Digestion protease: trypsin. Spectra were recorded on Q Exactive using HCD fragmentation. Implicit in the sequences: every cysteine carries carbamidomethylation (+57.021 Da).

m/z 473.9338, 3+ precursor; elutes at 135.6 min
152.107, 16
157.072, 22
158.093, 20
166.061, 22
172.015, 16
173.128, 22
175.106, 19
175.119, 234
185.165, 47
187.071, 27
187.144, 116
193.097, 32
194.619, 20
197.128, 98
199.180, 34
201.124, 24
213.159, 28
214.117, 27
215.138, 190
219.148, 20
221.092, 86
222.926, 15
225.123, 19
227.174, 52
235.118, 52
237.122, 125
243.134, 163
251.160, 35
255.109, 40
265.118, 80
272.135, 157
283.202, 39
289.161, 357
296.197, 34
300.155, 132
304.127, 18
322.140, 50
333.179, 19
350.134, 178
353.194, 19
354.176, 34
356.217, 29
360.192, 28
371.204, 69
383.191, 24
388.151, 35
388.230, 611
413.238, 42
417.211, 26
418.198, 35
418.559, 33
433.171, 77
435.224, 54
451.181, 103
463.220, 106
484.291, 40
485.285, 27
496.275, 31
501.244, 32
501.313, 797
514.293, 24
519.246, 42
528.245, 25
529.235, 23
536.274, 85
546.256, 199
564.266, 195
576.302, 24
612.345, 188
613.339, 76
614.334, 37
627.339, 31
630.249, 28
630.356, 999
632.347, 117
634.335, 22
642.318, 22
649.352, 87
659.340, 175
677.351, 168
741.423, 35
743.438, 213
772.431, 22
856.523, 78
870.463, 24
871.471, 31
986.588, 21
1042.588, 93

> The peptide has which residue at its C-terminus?
R (arginine).

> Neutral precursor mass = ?
That works out to 1418.780 Da: (m/z − 1.00728) × 3.

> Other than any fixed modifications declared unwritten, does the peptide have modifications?
No modifications to list.

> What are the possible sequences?
ITYGELLELVNR
How sure: 99%
Also possible: none

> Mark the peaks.
158.093: y1-NH3+, 175.119: y1+, 185.165: LV-CO internal, 187.071: GE internal, 187.144: a2+, 193.097: YG-CO internal, 194.619: y3++, 197.128: b2-H2O+, 199.180: LL-CO internal, 213.159: LV internal, 214.117: VN internal, 215.138: b2+, 221.092: YG internal, 225.123: EL-H2O internal, 227.174: LL internal, 237.122: TY-CO internal, 243.134: EL internal, 251.160: y4++, 265.118: TY internal, 272.135: y2-NH3+, 289.161: y2+, 300.155: GEL internal, 304.127: TYG-H2O internal, 322.140: TYG internal, 350.134: YGE internal, 356.217: ELL internal, 360.192: b3-H2O+, 371.204: y3-NH3+, 388.230: y3+, 413.238: GELL internal, 417.211: b4-H2O+, 435.224: b4+, 451.181: TYGE internal, 463.220: YGEL internal, 484.291: y4-NH3+, 501.313: y4+, 536.274: a5+, 546.256: b5-H2O+, 564.266: b5+, 612.345: y5-H2O+, 630.356: y5+, 649.352: a6+, 659.340: b6-H2O+, 677.351: b6+, 743.438: y6+, 856.523: y7+, 1042.588: y9+

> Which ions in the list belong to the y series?
y1, y2, y3, y4, y5, y6, y7 and y9.

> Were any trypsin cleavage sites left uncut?
No site was missed.

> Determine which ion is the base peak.
The peak at m/z 630.356 is the ion y5+, which here means the last 5 residues (ELVNR), charge 1+.